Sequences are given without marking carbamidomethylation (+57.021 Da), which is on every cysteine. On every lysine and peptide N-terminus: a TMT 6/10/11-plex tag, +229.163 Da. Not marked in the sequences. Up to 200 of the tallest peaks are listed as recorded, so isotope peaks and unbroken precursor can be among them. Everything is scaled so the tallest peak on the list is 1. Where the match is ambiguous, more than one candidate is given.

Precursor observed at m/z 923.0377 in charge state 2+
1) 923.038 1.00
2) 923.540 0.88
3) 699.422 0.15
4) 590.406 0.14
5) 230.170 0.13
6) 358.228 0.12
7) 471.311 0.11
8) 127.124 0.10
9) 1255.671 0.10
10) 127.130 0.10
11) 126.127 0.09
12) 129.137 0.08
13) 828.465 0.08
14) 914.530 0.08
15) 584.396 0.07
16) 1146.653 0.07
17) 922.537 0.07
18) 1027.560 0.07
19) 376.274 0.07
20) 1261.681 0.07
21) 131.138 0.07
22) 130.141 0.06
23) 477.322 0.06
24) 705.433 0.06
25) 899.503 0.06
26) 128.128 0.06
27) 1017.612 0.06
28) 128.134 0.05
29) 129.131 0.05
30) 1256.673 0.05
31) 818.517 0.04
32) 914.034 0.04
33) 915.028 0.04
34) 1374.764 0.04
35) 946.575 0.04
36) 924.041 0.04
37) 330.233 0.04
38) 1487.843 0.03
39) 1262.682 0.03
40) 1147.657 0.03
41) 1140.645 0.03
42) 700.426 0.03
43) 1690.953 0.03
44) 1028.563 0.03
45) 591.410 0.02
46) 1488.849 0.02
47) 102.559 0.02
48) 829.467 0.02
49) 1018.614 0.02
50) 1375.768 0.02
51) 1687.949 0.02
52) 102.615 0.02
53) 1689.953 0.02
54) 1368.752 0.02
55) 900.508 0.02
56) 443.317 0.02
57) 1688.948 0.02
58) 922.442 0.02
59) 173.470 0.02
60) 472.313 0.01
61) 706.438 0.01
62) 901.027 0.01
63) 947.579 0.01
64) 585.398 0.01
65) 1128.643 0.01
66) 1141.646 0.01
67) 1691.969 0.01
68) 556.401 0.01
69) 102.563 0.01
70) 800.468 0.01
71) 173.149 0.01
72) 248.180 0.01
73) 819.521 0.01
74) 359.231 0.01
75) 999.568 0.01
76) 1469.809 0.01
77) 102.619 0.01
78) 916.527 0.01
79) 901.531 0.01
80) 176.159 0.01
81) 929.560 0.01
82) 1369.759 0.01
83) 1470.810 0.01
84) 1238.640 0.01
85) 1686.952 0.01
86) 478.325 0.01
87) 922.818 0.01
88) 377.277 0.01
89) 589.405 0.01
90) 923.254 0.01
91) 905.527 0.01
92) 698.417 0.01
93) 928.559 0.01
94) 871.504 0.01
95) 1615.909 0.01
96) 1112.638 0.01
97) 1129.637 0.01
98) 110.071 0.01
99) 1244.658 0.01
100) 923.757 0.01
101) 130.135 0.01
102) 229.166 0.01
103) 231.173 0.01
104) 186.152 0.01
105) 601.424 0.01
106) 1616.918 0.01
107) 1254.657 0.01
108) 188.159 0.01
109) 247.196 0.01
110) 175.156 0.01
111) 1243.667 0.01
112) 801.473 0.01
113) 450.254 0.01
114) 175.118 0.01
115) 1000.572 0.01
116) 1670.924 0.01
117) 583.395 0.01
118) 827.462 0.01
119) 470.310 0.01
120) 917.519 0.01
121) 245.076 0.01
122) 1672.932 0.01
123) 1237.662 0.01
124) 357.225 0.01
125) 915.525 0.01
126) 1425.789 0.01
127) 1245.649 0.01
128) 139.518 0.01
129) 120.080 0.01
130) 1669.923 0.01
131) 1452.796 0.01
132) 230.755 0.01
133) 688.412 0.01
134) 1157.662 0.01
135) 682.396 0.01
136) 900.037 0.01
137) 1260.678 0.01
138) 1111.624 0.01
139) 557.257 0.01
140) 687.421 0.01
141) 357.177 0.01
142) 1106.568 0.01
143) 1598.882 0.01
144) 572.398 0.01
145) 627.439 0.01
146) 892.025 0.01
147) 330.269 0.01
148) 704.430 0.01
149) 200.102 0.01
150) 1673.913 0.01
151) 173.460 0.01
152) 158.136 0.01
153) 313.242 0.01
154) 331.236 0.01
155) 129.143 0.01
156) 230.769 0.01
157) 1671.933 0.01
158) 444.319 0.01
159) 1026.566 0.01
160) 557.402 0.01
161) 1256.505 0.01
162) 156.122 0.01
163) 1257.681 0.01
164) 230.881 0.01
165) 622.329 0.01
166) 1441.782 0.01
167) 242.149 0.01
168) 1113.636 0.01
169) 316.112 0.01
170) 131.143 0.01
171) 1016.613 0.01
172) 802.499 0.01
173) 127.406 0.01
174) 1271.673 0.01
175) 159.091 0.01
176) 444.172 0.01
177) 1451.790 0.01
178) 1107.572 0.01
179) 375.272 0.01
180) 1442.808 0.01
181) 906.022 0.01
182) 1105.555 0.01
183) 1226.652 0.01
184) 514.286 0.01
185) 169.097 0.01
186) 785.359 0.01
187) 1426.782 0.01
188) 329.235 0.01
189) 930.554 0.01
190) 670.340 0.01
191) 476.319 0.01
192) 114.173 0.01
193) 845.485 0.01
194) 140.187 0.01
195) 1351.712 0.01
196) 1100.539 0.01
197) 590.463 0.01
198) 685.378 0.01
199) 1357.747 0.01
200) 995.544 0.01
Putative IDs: {"QLIDEAQLDLTK": "99%"}
PTMs: only the fixed ones
Intensity explained: 89%
Cleavages seen: 11 of 11
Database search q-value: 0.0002
Species: Chaetomium thermophilum
Order not fixed by the main ion series: none
Identified fragments:
126.127 reporter ion
127.124 reporter ion
127.130 reporter ion
128.128 reporter ion
128.134 reporter ion
129.131 reporter ion
129.137 reporter ion
129.143 reporter ion
130.135 reporter ion
130.141 reporter ion
131.138 reporter ion
131.143 reporter ion
200.102 int(AQ)
230.170 cleaved tag
242.149 int(QL)
245.076 int(DE)
316.112 int(DEA)
330.233 a1
331.236 a1 M+1
357.177 int(QLD)
358.228 b1
359.231 b1 M+1
376.274 y1
377.277 y1 M+1
443.317 a2
444.172 int(DEAQ)
444.319 a2 M+1
471.311 b2
472.313 b2 M+1
477.322 y2
478.325 y2 M+1
556.401 a3
557.402 a3 M+1
572.398 y3-H2O
584.396 b3
585.398 b3 M+1
590.406 y3
591.410 y3 M+1
682.396 b4-NH3
687.421 y4-H2O
688.412 y4-NH3
699.422 b4
700.426 b4 M+1
705.433 y4
706.438 y4 M+1
800.468 a5
801.473 a5 M+1
818.517 y5
819.521 y5 M+1
828.465 b5
829.467 b5 M+1
871.504 a6
899.503 b6
900.508 b6 M+1
914.034 prec-H2O++
914.530 prec-NH3++
915.028 prec-NH3++ M+1
915.525 prec-NH3++ M+2
923.038 prec++
923.540 prec++ M+1
924.041 prec++ M+2
928.559 y6-H2O
946.575 y6
947.579 y6 M+1
999.568 a7
1000.572 a7 M+1
1017.612 y7
1018.614 y7 M+1
1027.560 b7
1028.563 b7 M+1
1128.643 y8-H2O
1129.637 y8-H2O M+1
1140.645 b8
1141.646 b8 M+1
1146.653 y8
1147.657 y8 M+1
1237.662 b9-H2O
1238.640 b9-NH3
1243.667 y9-H2O
1244.658 y9-NH3
1255.671 b9
1256.673 b9 M+1
1257.681 b9 M+2
1261.681 y9
1262.682 y9 M+1
1357.747 y10-NH3
1368.752 b10
1369.759 b10 M+1
1374.764 y10
1375.768 y10 M+1
1451.790 b11-H2O
1452.796 b11-H2O M+1
1469.809 b11
1470.810 b11 M+1
1487.843 y11
1488.849 y11 M+1

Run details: Species of origin: Thermochaetoides thermophila. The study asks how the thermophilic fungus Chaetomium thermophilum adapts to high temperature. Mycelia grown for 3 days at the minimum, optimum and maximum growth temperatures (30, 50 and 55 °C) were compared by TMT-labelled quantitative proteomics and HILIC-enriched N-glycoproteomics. Experimental condition: strain: CGMCC 3.17990; material: mycelium; medium: CCM medium; time: 3 days growth; temperature: 30, 50 and 55 °C mixed in one TMT set; fraction: 14. Proteins were cut into peptides with trypsin. Note that the data were acquired on Q Exactive Plus with HCD fragmentation.